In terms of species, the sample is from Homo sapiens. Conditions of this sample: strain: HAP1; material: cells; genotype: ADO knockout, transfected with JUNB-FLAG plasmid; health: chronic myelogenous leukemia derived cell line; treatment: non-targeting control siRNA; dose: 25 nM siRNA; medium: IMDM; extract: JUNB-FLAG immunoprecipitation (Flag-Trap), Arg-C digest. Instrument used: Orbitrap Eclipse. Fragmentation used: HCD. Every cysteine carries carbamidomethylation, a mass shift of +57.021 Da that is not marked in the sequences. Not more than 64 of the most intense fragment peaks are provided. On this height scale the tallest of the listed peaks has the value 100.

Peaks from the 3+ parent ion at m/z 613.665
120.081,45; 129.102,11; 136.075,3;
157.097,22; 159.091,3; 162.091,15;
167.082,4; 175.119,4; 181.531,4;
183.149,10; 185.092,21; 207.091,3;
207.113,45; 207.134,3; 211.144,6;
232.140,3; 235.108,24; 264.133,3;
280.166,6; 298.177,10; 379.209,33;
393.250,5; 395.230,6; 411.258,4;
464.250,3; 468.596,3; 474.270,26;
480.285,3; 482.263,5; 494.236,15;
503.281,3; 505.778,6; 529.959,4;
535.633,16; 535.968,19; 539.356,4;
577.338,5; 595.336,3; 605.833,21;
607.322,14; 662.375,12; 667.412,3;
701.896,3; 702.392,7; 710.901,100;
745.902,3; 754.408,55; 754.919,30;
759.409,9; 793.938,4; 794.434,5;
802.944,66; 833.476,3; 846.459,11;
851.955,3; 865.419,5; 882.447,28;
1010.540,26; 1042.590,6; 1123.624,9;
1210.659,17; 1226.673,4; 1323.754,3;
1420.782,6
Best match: FSPSPLSIKQFLDFGR (0.99)
Bond coverage: 14 of 15
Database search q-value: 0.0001
Protein: [Pyruvate dehydrogenase (acetyl-transferring)] kinase isozyme 3, mitochondrial (PDK3, Q15120)
Organism: Homo sapiens
Order not fixed by the main ion series: Q10-F11
Peak annotations:
120.081,imm(F)
157.097,SP-CO internal
167.082,SP-H2O internal
175.119,y1
183.149,PL-CO internal
185.092,SP internal
207.113,a2
211.144,PL internal
232.140,y2
235.108,b2
280.166,SPL-H2O internal
298.177,SPL internal
379.209,y3
395.230,PSPL internal
411.258,PLSI internal
482.263,PSPLS internal
494.236,y4
503.281,y13³⁺
505.778,y8²⁺
535.633,y14³⁺
535.968,y14³⁺ iso1
539.356,PLSIK internal
605.833,y10²⁺
607.322,y5
662.375,y11²⁺
667.412,PLSIKQ internal
701.896,y12-H2O²⁺
702.392,y12-NH3²⁺
710.901,y12²⁺
745.902,y13-NH3²⁺
793.938,y14-H2O²⁺
794.434,y14-NH3²⁺
802.944,y14²⁺
846.459,y15²⁺
865.419,y7-NH3
882.447,y7
1010.540,y8
1123.624,y9
1210.659,y10
1323.754,y11